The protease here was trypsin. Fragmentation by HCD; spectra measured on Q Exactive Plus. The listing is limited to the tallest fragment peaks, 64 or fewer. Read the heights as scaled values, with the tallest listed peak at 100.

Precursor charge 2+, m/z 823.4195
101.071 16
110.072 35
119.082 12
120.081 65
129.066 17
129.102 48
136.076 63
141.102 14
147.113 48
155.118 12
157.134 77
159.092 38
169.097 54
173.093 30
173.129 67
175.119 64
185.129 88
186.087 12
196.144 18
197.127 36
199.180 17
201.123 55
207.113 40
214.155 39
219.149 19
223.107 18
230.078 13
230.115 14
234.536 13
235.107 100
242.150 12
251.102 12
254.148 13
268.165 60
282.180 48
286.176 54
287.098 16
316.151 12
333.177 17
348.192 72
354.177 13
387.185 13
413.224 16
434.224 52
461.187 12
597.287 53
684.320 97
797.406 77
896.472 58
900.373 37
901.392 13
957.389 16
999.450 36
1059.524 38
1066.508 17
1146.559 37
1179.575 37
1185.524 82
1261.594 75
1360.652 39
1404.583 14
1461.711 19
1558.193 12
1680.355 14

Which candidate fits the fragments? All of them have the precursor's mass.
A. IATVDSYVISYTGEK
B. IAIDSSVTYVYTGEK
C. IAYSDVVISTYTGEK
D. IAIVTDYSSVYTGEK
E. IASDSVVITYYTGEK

IATVDSYVISYTGEK (A). Compare the matched b and y ions: 13 for A, 8 for B, 7 for C, 6 for D and 7 for E.

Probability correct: 0.99
Ions assigned: {"129.102": "y1-H2O+", "136.076": "imm(Y)", "147.113": "y1+", "157.134": "a2+", "173.093": "internal-AT", "173.129": "internal-TV-CO", "185.129": "b2+", "201.123": "internal-TV", "223.107": "internal-SY-CO", "251.102": "internal-SY", "268.165": "b3-H2O+", "286.176": "b3+", "316.151": "y3-NH3+", "333.177": "y3+", "387.185": "internal-ATVD", "434.224": "y4+", "597.287": "y5+", "684.320": "y6+", "797.406": "y7+", "896.472": "y8+", "1146.559": "y10+", "1261.594": "y11+", "1360.652": "y12+", "1461.711": "y13+"}